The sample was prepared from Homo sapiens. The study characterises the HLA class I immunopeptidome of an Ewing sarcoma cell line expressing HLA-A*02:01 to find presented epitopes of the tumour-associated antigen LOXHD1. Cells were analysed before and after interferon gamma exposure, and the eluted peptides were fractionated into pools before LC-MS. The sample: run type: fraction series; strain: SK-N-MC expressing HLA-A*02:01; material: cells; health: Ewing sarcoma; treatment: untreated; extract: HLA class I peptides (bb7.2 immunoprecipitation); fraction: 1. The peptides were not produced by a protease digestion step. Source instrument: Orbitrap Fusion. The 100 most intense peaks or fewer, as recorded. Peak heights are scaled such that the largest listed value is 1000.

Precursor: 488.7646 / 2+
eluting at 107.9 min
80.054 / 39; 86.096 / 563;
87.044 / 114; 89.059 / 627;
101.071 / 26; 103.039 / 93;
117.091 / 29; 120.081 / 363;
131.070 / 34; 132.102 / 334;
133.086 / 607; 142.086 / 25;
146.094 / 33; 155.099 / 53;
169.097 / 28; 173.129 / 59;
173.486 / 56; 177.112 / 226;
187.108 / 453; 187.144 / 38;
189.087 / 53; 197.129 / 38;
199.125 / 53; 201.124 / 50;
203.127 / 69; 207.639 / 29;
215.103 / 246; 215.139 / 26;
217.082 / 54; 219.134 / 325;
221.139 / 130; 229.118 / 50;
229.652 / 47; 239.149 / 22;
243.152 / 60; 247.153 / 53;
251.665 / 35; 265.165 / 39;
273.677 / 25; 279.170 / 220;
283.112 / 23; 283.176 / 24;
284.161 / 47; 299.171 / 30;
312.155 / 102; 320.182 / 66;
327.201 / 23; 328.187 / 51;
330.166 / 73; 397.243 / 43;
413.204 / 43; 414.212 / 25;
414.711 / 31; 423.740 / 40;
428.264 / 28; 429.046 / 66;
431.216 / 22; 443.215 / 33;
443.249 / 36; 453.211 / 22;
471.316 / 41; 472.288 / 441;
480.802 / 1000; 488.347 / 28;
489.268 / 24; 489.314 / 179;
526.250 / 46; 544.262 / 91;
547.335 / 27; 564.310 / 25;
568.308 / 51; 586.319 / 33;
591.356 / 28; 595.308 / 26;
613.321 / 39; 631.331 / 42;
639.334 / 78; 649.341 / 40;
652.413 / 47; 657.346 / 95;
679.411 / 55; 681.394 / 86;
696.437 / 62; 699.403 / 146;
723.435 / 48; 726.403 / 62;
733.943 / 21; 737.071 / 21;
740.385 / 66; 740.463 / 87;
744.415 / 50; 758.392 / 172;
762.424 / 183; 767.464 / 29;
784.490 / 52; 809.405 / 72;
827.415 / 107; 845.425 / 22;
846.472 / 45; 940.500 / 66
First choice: DVIDTLTSL
Confidence: high
Alternatives: none in contention
Mods: none
Molecular formula: C42H73N9O17
Monoisotopic mass: 975.5124 Da
Mass error: +2.3 ppm
Cleavages seen: 7 of 8
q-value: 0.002
Protein match: Retrotransposon Gag-like protein 6 (RTL6, Q6ICC9)
Protein's organism: Homo sapiens
Residues the ladder does not order: D1-V2
Fragment annotation: immonium L/I (86.10); y1 (132.10); a2 (187.11); y2-H2O (201.12); b2 (215.10); y2 (219.13); internal IDT-H2O (312.16); y3 (320.18); b3 (328.19); internal IDT (330.17); internal DTLT (431.22); b4 (443.22); internal IDTL (443.25); b5-H2O (526.25); b5 (544.26); y6-H2O (631.33); b6-H2O (639.33); y6 (649.34); b6 (657.35); b7-H2O (740.39); y7-H2O (744.42); b7 (758.39); y7 (762.42); b8-H2O (827.42); b8 (845.43)